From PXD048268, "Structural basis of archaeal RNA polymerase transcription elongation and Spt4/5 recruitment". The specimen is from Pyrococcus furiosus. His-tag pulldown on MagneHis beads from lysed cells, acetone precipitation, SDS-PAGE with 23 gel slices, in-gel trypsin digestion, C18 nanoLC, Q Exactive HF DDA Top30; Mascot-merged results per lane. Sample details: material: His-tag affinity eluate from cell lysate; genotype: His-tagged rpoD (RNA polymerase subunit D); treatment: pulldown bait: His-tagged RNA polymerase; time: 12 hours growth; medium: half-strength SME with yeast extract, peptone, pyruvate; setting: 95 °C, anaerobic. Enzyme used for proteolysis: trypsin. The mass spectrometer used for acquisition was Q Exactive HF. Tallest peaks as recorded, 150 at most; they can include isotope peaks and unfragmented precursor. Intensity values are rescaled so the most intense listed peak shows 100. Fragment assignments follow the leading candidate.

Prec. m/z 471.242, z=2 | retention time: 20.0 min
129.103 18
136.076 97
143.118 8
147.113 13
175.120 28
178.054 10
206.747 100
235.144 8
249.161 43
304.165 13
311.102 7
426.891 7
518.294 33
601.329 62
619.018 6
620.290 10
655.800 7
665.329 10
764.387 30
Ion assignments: y(1)+ +R = 175.120, y(2)+ +E = 304.165, y(4)+ +TL = 518.294, y(5)+ +M(ox) = 665.329, y(5)-CH4SO+ = 601.329, a(2)+ = 249.161, Imm-Y = 136.076
Matches:
1. IYM(ox)TLER | very strong
Matched intensity: 56%
Bonds covered: 4 of 6
Protein: Sulfhydrogenase 2 subunit gamma (shyC, E7FHW8)